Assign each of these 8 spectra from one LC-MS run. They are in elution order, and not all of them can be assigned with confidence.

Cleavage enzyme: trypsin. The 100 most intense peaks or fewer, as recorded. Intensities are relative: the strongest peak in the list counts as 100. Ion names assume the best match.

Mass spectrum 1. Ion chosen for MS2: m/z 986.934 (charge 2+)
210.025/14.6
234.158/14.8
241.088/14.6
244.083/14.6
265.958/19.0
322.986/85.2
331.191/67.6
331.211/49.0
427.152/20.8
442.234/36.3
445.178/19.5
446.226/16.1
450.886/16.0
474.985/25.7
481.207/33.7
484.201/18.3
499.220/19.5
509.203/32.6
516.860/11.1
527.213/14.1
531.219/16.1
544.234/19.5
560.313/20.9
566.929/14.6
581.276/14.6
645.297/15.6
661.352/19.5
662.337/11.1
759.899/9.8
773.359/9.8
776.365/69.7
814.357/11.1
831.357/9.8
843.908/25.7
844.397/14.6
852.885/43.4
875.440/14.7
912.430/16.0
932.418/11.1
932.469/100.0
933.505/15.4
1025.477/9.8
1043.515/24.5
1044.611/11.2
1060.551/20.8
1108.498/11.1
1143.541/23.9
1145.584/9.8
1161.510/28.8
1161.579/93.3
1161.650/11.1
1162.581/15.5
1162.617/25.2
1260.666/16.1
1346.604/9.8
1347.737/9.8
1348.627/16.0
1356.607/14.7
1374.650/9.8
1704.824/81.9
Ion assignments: no ion series assigned
Sequence: unidentified

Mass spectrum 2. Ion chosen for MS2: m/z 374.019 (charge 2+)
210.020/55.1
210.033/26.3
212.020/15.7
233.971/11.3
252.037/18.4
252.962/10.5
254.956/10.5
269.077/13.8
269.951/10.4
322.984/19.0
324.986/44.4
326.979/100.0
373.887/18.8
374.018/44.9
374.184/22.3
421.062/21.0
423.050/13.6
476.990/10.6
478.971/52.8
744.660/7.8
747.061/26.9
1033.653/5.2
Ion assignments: no ion series assigned
Sequence: no peptide assigned

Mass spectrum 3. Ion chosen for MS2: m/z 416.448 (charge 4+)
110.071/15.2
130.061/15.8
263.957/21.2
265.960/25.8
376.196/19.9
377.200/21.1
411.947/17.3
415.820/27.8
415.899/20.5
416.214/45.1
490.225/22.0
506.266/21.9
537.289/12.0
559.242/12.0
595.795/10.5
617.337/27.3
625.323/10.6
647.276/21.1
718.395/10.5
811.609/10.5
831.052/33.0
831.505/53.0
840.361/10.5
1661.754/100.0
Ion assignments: no ion series assigned
Sequence: not identified

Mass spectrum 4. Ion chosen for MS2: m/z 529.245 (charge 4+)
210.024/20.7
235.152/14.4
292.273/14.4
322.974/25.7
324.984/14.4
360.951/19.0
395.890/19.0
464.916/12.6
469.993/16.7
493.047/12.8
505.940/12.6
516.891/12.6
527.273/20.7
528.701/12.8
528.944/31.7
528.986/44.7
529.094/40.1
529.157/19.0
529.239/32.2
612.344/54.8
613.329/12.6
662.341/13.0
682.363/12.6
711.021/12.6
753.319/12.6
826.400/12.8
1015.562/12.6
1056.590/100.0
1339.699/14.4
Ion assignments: no ion series assigned
Sequence: unassigned

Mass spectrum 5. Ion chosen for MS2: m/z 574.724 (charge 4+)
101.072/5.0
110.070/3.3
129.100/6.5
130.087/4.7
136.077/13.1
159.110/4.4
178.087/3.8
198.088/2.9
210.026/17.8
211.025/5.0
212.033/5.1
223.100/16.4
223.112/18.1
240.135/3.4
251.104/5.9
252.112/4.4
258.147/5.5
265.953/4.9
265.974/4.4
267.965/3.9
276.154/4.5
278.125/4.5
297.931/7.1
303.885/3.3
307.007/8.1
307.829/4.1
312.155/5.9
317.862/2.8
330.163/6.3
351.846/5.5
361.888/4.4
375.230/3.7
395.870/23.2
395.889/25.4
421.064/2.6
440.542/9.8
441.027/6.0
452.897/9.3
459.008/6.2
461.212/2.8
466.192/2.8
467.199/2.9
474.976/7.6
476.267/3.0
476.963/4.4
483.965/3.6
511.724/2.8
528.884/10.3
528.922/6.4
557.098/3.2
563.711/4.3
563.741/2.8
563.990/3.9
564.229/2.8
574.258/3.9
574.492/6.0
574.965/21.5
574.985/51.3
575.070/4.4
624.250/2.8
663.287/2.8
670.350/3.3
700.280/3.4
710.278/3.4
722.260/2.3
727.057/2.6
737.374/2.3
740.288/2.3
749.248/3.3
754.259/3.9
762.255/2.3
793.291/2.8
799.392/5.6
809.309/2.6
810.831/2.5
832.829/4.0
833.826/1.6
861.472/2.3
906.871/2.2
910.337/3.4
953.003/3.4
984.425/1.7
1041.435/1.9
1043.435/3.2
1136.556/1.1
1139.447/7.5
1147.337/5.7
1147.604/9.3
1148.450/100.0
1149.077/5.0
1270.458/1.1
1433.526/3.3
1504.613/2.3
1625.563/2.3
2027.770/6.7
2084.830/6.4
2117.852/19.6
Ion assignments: no ion series assigned
Sequence: unassigned

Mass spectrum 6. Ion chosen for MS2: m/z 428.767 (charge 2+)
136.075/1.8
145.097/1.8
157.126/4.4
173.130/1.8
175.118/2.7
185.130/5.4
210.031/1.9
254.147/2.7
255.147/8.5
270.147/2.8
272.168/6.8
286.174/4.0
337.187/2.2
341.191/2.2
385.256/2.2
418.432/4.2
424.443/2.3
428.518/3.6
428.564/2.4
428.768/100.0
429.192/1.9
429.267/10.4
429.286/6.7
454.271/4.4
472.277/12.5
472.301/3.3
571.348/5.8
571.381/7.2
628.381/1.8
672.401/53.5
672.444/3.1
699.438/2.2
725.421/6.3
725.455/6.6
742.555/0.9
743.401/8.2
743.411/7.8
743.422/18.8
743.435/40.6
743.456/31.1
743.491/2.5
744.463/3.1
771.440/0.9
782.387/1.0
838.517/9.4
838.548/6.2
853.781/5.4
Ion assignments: y(1) (175.118) | y(2) (272.168) | y(6) (672.401) | y(7) (743.435) | b(2) (185.130) | y(2)-NH3 (255.147) | y(7)-H2O (725.421) | b(3)-H2O (254.147)
Sequence: LASVLTPR
Confidence in the match: very weak, 25%
Runners-up: LASVITPR [very weak, 25%]
Leucine and isoleucine cannot be told apart here.

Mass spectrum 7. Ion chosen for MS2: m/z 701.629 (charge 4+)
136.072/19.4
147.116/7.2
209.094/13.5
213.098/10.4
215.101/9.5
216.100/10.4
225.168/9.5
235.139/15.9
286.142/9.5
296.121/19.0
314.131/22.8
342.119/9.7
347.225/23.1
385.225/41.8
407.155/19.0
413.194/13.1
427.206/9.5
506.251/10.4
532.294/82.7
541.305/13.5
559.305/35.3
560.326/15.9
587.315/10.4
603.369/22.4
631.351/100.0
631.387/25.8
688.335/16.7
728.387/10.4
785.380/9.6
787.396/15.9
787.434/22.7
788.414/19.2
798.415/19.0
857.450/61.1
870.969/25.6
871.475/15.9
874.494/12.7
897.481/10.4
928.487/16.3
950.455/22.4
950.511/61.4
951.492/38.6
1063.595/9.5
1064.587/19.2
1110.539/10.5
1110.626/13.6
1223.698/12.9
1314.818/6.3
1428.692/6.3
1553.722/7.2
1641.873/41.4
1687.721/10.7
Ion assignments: no ion series assigned
Sequence: unassigned

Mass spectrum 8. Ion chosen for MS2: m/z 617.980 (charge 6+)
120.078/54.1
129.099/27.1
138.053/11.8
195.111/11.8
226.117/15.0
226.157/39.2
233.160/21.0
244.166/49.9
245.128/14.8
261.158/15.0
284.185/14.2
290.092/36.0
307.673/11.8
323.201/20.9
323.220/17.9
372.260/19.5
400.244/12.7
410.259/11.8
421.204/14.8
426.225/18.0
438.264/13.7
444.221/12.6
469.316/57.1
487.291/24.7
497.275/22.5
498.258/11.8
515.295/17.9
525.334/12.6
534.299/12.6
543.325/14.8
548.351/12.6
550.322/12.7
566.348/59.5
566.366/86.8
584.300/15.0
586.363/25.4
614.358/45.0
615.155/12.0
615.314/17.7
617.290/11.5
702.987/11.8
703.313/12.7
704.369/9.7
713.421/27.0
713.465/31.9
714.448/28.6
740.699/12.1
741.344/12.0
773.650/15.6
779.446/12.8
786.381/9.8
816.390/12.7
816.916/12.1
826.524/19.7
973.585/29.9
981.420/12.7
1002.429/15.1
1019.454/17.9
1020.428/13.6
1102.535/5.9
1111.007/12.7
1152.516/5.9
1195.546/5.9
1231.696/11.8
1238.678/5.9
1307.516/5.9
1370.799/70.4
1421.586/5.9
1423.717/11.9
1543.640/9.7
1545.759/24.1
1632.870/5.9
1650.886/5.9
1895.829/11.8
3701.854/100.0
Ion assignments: no ion series assigned
Sequence: no peptide assigned